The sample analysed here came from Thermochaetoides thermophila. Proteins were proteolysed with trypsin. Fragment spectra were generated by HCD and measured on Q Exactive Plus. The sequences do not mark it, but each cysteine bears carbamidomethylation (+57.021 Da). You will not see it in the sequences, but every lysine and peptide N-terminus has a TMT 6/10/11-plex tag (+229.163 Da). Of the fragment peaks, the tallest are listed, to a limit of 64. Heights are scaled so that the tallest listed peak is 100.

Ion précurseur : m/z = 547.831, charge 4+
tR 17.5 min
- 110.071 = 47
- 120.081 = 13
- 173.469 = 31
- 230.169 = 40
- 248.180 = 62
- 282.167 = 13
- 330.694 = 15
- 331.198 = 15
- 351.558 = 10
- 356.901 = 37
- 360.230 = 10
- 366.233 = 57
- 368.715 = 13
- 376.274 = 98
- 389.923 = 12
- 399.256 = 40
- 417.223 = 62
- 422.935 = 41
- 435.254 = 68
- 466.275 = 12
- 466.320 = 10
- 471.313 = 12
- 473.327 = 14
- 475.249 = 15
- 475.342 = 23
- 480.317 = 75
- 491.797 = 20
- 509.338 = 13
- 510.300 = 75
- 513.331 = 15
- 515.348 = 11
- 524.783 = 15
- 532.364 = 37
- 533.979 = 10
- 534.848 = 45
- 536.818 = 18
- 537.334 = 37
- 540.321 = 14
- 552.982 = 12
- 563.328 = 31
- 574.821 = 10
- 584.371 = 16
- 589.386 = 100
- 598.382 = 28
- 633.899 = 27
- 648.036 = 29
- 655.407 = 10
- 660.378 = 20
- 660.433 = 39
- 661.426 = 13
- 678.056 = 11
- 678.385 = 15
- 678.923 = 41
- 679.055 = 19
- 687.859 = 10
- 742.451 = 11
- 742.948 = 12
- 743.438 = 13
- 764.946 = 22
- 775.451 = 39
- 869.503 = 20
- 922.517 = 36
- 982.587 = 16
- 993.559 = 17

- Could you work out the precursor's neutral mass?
  First m/z − 1.00728, then × 4: 2187.295 Da.

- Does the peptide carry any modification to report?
  No modification to report.

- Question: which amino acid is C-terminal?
  Residue: lysine (K).

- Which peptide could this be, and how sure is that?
  KGLTTHVAFDAGGVK
Estimated confidence: almost certain, 99%

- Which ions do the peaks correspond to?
  376.274 (y1) | 475.342 (y2) | 532.364 (y3) | 589.386 (y4) | 775.451 (y6) | 922.517 (y7) | 993.559 (y8) | 480.317 (b5(2+)) | 366.233 (b6(3+)) | 598.382 (b7(2+)) | 399.256 (b7(3+)) | 633.899 (b8(2+)) | 422.935 (b8(3+)) | 764.946 (b10(2+)) | 510.300 (b10(3+)) | 533.979 (b11(3+)) | 552.982 (b12(3+)) | 471.313 (b5-H2O(2+)) | 110.071 (Imm-H) | 120.081 (Imm-F) | 230.169 (intact tag)
Likely co-fragmented peptide: RGPLTDLPPPPPR, 3+, precursor 547.99. Ions: 466.275 (y4) | 563.328 (y5) | 660.378 (y6) | 869.503 (b6) | 982.587 (b7)